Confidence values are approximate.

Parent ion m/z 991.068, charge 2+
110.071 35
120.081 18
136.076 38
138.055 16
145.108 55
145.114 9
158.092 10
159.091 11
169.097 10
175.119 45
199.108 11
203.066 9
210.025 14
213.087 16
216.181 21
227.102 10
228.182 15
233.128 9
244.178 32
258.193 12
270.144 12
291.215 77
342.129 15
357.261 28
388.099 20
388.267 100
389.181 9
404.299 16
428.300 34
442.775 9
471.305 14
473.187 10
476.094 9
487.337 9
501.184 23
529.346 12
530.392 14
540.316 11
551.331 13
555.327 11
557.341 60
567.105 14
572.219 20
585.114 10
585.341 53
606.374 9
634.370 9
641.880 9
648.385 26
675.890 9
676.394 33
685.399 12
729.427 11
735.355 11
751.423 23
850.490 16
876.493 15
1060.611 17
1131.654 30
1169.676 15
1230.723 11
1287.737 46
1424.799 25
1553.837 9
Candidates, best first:
#1 [+144.1021]-VLAEHGVAALFTAPTAIR: 0.99
PTMs: an iTRAQ 4-plex tag on the N-terminus
Bond coverage: 12 of 17
From protein: Acyl-CoA synthetase short-chain family member 3, mitochondrial (Acss3, Q14DH7)
Location: 376-393
Neutral mass: 1980.121 Da
Peak annotations: 110.07: H immonium, 120.08: F immonium, 145.11: intact tag, 158.09: y1-NH3, 175.12: y1, 216.18: a1, 244.18: b1, 270.14: int. TAP, 357.26: b2, 428.30: b3, 529.35: a4, 540.32: y5-NH3, 557.34: b4, 676.39: b5-H2O, 729.43: y7, 751.42: b6, 850.49: b7, 876.49: y8, 1060.61: y10, 1131.65: y11, 1230.72: y12, 1287.74: y13, 1424.80: b13, 1553.84: y15

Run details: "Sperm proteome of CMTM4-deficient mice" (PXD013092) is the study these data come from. The sample material stems from Mus musculus. Cmtm4 knockout mice made by CRISPR-Cas9 show male infertility. Sperm proteins from pooled knockout and wild-type mice were compared by iTRAQ-labelled quantitative proteomics. Sample conditions: material: sperm; itraq mix: Cmtm4 knockout and wild type. enzyme=trypsin. Acquisition instrument: Q Exactive.